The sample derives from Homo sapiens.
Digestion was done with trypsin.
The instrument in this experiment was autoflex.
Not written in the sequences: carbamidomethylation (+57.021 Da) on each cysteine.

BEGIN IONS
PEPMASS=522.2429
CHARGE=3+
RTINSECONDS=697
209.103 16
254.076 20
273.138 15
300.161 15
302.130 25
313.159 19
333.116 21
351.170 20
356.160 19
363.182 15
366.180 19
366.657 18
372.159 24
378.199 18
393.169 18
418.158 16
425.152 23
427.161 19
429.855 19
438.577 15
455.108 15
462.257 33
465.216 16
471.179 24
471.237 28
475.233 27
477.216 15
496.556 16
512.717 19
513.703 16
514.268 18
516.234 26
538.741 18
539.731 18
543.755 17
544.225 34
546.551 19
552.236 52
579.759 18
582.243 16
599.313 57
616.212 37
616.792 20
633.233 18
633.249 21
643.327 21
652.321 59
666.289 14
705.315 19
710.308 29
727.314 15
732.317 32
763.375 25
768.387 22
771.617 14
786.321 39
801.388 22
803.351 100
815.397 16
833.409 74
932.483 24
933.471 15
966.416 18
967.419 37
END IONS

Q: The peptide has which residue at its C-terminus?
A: The residue is lysine (K).

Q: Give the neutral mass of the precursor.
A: Subtract 1.00728 from the m/z and multiply the result by 3: 1563.707 Da.

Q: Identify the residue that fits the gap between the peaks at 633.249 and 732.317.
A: The gap comes to 99.068. The residue that fits is valine (V), residue mass 99.068.

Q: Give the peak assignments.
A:
m/z 363.182: y3
m/z 462.257: y4
m/z 599.313: y5
m/z 300.161: y5^2
m/z 833.409: y7
m/z 932.483: y8
m/z 652.321: y11^2
m/z 333.116: b3
m/z 633.249: b5
m/z 732.317: b6
m/z 366.657: b6^2
m/z 803.351: b7
m/z 966.416: b8
m/z 552.236: b9^2
m/z 666.289: b11^2
m/z 815.397: y7-H2O
m/z 643.327: y11-H2O^2
m/z 393.169: b7-H2O^2
m/z 516.234: parent-H2O^3
m/z 209.103: internal AH
m/z 471.237: internal AHYV

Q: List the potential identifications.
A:
#1 CTAHYVAYHVESK, very high